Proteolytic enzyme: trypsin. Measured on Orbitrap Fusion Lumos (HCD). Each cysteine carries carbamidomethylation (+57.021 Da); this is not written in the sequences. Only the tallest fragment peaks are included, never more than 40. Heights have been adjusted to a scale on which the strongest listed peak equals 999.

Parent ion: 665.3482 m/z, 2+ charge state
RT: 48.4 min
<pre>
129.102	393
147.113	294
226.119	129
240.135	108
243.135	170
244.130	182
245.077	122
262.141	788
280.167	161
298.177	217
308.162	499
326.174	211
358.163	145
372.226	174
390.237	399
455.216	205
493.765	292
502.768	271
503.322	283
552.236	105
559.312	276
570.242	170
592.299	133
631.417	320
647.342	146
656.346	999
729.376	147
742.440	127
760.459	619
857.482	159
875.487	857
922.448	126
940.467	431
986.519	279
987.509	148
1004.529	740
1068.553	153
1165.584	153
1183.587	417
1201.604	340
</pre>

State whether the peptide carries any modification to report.
Yes, the peptide is modified: cyclisation to pyroglutamate on the N-terminus.

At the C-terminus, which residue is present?
Lysine, i.e. K.

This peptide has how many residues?
Its length is 11 residues.

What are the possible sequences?
1. [Gln->pyro-Glu]-QTIEDEKLKDK (99%)

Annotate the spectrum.
147.113 y1+ +K
262.141 y2+ +D
390.237 y3+ +K
503.322 y4+ +L
631.417 y5+ +K
760.459 y6+ +E
875.487 y7+ +D
1004.529 y8+ +E
502.768 y8++
559.312 y9++ +I
326.174 b3+ +[Gln->pyro-Glu]-QTI
455.216 b4+ +E
570.242 b5+ +D
940.467 b8+ +EKL
1068.553 b9+ +K
1183.587 b10+ +D
592.299 b10++
129.102 y1-H2O+
244.130 y2-H2O+
372.226 y3-H2O+
857.482 y7-H2O+
986.519 y8-H2O+
987.509 y8-NH3+
493.765 y8-H2O++
308.162 b3-H2O+
552.236 b5-H2O+
922.448 b8-H2O+
1165.584 b10-H2O+
298.177 a3+
656.346 prec-H2O++
243.135 internal-IE
245.077 internal-ED
358.163 internal-IED

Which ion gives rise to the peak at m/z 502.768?
The annotation at m/z 502.768 is y8++, which stands for the last 8 residues (EDEKLKDK), charge 2+.